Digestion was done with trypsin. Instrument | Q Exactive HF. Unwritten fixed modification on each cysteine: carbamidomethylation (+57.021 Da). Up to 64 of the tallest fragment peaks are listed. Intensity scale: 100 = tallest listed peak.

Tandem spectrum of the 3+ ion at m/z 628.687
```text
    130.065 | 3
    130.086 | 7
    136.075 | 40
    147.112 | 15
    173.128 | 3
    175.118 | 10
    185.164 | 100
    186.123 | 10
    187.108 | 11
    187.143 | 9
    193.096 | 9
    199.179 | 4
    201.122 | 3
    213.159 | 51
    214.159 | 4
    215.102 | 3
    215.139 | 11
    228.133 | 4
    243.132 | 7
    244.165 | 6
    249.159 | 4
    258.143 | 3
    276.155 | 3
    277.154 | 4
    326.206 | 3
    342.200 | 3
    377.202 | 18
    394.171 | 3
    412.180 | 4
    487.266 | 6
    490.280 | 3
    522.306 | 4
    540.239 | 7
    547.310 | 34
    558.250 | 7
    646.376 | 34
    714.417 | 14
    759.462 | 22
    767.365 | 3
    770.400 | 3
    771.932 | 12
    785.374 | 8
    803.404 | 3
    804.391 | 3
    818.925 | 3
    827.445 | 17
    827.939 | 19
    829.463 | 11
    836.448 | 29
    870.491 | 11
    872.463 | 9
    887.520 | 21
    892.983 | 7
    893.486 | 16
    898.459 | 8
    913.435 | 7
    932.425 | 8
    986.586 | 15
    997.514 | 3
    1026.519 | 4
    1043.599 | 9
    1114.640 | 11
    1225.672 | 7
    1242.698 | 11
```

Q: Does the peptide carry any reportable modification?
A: The answer is no.

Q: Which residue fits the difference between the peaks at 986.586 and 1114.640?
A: Observed 128.054, residue mass 128.059, matched to glutamine (Q).

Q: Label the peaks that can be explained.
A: y1 +K (147.112), y2 +E (276.155), y3 +T (377.202), y4 +L (490.280), y5 +G (547.310), y6 +V (646.376), y7 +I (759.462), y8 +Q (887.520), y9 +V (986.586), y10 +Q (1114.640), y11 +Q (1242.698), y13(2+) +GK (714.417), y14(2+) +D (771.932), y15(2+) +E (836.448), y16(2+) +L (892.983), b2 +VL (213.159), b3 +E (342.200), b7 (770.400), b8 +Q (898.459), b9 +V (997.514), y1-NH3 (130.086), y2-H2O (258.143), y8-NH3 (870.491), y11-NH3 (1225.672), y15-H2O(2+) (827.445), y15-NH3(2+) (827.939), a2 (185.164), GK internal (186.123), LT-CO internal (187.143), LT internal (215.139), QV internal (228.133), LE internal (243.132)

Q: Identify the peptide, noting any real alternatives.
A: VLEDGKQQVQIVGLTEK
Probability correct: 99%

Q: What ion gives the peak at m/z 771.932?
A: m/z 771.932: y14(2+), the last 14 residues (DGKQQVQIVGLTEK), charge 2+.

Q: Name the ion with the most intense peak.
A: The ion at m/z 185.164 is a2, corresponding to the first 2 residues (VL), charge 1+, minus CO.

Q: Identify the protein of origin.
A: Kinesin-like protein (A0A7M7Q2D2), residues 406 to 422; it is shared, with other genes numbering 2.